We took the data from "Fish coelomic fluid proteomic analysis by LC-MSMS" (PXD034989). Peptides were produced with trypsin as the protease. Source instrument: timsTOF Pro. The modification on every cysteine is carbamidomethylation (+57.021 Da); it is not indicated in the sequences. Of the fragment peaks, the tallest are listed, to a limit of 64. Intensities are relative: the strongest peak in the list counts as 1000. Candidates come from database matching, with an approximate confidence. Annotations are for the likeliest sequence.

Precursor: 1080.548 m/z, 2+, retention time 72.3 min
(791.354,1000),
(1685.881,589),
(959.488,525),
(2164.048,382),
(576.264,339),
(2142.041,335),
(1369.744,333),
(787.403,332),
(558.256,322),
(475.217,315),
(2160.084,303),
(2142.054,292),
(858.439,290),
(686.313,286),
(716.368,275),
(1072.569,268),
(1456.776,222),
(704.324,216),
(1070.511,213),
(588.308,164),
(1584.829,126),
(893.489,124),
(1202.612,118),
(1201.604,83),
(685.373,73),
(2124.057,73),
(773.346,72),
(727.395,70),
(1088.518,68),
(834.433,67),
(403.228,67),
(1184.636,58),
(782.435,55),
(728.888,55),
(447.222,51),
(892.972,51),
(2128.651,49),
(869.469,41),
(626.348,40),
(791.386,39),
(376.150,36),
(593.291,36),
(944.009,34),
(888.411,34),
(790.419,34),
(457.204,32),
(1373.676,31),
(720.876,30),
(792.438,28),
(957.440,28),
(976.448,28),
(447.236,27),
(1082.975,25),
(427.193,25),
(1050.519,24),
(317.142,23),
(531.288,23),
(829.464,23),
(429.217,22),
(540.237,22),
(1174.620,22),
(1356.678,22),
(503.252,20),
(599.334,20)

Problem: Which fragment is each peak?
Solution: 403.228 is y3; 531.288 is y4; 588.308 is y5; 716.368 is y6; 787.403 is y7; 858.439 is y8; 959.488 is y9; 1072.569 is y10; 1369.744 is y13; 685.373 is y13 2+; 1456.776 is y14; 728.888 is y14 2+; 1584.829 is y15; 1685.881 is y16; 892.972 is y17 2+; 376.150 is b3; 475.217 is b4; 576.264 is b5; 704.324 is b6; 791.354 is b7; 888.411 is b8; 1088.518 is b10; 1201.604 is b11; 1373.676 is b13; 834.433 is y16-H2O 2+; 457.204 is b4-H2O; 558.256 is b5-H2O; 686.313 is b6-H2O; 773.346 is b7-H2O; 1070.511 is b10-H2O; 447.222 is a4; 2160.084 is prec; 317.142 is TQS internal; 1202.612 is b11 iso1

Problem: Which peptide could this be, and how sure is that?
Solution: (-17.03)-QYTVTQSPSLITAAQGQEVR
Confidence: near certain
Lower-ranked matches: none close

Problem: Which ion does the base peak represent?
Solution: For m/z 791.354, the assignment is b7: the first 7 residues (QYTVTQS), charge 1+.

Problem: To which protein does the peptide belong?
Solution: Ig-like domain-containing protein (A0A8C1QRU5, Cyprinus carpio), residues 21 to 40; it is shared, with other genes numbering 8.

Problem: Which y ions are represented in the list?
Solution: y3, y4, y5, y6, y7, y8, y9, y10, y13, y14, y15, y16 and y17.

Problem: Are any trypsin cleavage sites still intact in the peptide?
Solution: None.